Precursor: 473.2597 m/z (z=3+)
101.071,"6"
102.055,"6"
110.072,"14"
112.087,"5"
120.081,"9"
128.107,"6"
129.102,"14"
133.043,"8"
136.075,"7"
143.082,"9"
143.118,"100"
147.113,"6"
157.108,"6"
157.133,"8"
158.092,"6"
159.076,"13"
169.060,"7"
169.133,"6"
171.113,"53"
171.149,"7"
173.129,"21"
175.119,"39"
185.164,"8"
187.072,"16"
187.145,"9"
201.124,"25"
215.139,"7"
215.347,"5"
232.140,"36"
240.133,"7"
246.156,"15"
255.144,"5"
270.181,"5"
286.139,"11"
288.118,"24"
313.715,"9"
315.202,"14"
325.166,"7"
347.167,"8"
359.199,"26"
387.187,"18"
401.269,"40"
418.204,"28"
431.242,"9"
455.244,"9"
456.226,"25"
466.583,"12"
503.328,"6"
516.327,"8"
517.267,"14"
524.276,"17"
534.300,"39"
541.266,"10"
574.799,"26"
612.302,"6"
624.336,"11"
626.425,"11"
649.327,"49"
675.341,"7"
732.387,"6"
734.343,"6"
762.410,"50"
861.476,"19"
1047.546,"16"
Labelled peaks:
175.119	y1
534.300	y5
649.327	y6
325.166	y6++
762.410	y7
861.476	y8
431.242	y8++
1047.546	y10
524.276	y10++
574.799	y11++
624.336	y12++
171.113	b2
270.181	b3
157.108	y1-H2O
158.092	y1-NH3
143.118	a2
159.076	int. TG
169.060	int. GE-H2O
173.129	int. VT-CO
187.072	int. GE
201.124	int. VT
286.139	int. GEV
288.118	int. TGE
387.187	int. VTGE
102.055	immonium E
112.087	immonium R-NH3
Suggested sequence: AVVTGEVLN[Deamidated]GSSKR
Conf.: secure, 99%
Formula: C59H104N18O22; Monoisotopic mass: 1416.7573 Da; Precursor mass error: +0.0 ppm; Explained intensity: 58%; Cleavages seen: 8 of 13; Protein: Uncharacterized protein (FRAAL1649, Q0RQ72)

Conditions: The specimen is from Frankia alni ACN14a. Recorded for this sample: strain: ACN14a. Digestion of the proteins employed trypsin. The instrument was Q Exactive.